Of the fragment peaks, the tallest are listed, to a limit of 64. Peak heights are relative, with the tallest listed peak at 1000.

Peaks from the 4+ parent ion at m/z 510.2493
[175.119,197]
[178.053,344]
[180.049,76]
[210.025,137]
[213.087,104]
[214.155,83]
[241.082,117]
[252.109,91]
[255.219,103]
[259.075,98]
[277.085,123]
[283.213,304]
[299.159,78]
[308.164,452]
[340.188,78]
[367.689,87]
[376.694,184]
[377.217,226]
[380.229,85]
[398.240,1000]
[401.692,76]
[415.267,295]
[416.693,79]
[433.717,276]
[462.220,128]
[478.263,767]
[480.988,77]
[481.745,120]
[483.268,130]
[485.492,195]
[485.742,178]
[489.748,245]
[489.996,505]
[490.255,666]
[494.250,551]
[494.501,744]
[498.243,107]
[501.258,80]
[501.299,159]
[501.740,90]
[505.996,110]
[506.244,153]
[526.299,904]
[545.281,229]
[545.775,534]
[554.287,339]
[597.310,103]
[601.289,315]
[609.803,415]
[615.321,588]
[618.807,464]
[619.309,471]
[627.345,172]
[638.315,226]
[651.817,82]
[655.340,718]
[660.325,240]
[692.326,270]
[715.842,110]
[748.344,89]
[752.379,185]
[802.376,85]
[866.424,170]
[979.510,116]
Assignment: KLDQEM(+57.02)EQLNHHTTTR
Assignment confidence: very low, 35%
Competing matches: K(+57.02)LDQEMEQLNHHTTTR (very low, 20%); KLDQE(+57.02)MEQLNHHTTTR (very low, 10%)
Neutral mass: 2036.968 Da
Marked peaks (first sequence):
[175.119,197] (y1)
[178.053,344] (none)
[180.049,76] (none)
[210.025,137] (none)
[213.087,104] (none)
[214.155,83] (none)
[241.082,117] (none)
[252.109,91] (none)
[255.219,103] (none)
[259.075,98] (none)
[277.085,123] (none)
[283.213,304] (none)
[299.159,78] (y5-H2O 2+)
[308.164,452] (y5 2+)
[340.188,78] (b3-NH3)
[367.689,87] (y6-H2O 2+)
[376.694,184] (y6 2+)
[377.217,226] (y3)
[380.229,85] (none)
[398.240,1000] (none)
[401.692,76] (b6 2+)
[415.267,295] (none)
[416.693,79] (none)
[433.717,276] (y7 2+)
[462.220,128] (none)
[478.263,767] (y4)
[480.988,77] (none)
[481.745,120] (y8-NH3 2+)
[483.268,130] (none)
[485.492,195] (none)
[485.742,178] (none)
[489.748,245] (none)
[489.996,505] (none)
[490.255,666] (y8 2+)
[494.250,551] (none)
[494.501,744] (none)
[498.243,107] (none)
[501.258,80] (none)
[501.299,159] (none)
[501.740,90] (none)
[505.996,110] (precursor-NH3 4+)
[506.244,153] (precursor-NH3 4+ M+1)
[526.299,904] (none)
[545.281,229] (y9-H2O 2+)
[545.775,534] (y9-NH3 2+)
[554.287,339] (y9 2+)
[597.310,103] (y5-H2O)
[601.289,315] (none)
[609.803,415] (y10-H2O 2+)
[615.321,588] (y5)
[618.807,464] (y10 2+)
[619.309,471] (y10 2+ M+1)
[627.345,172] (none)
[638.315,226] (none)
[651.817,82] (none)
[655.340,718] (none)
[660.325,240] (none)
[692.326,270] (none)
[715.842,110] (none)
[748.344,89] (none)
[752.379,185] (y6)
[802.376,85] (b6)
[866.424,170] (y7)
[979.510,116] (y8)

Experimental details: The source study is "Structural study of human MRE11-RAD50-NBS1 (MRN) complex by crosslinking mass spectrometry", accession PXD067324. Biological source: Homo sapiens. Experimental condition: material: purified recombinant MRN complex with ATM and DNA; strain: Expi293F (expression host); treatment: BS3 crosslinking with 80 bp dsDNA, ATP and ATM; extract: in-gel trypsin digest. enzyme=trypsin. Mass spectrometer: Orbitrap Exploris 480. Fragments with a clear isotope pattern were recalculated as singly charged ions.